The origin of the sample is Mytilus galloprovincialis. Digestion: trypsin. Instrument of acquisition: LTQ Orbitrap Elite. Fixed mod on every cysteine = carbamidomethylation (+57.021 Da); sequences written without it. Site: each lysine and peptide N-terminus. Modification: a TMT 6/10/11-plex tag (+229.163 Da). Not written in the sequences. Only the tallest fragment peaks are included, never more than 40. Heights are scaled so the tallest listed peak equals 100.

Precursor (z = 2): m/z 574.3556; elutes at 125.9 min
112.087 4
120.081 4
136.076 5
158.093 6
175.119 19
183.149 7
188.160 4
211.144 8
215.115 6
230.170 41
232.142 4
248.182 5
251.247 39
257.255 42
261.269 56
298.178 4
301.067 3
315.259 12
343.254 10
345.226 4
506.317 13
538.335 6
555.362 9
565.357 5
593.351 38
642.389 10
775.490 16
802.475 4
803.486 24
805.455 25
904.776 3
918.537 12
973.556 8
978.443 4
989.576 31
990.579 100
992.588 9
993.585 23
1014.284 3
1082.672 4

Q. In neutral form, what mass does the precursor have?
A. Mass (neutral) 1146.697 Da, computed as (m/z − 1.00728) × 2.

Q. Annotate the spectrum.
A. 175.119 [y1] | 232.142 [y2] | 345.226 [y3] | 555.362 [y5] | 642.389 [y6] | 805.455 [y7] | 343.254 [b1] | 506.317 [b2] | 593.351 [b3] | 803.486 [b5] | 158.093 [y1-NH3] | 215.115 [y2-NH3] | 538.335 [y5-NH3] | 315.259 [a1] | 775.490 [a5] | 565.357 [precursor-H2O++] | 298.178 [int(SPL)] | 112.087 [imm R-NH3] | 136.076 [imm Y] | 230.170 [whole tag]

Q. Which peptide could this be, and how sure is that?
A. LYSPLIGR
Reliability: 99%
Competing matches: none

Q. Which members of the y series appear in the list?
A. y1, y2, y3, y5, y6 and y7.

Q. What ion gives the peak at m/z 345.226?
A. Peak at m/z 345.226, assigned y3: the last 3 residues (IGR), charge 1+.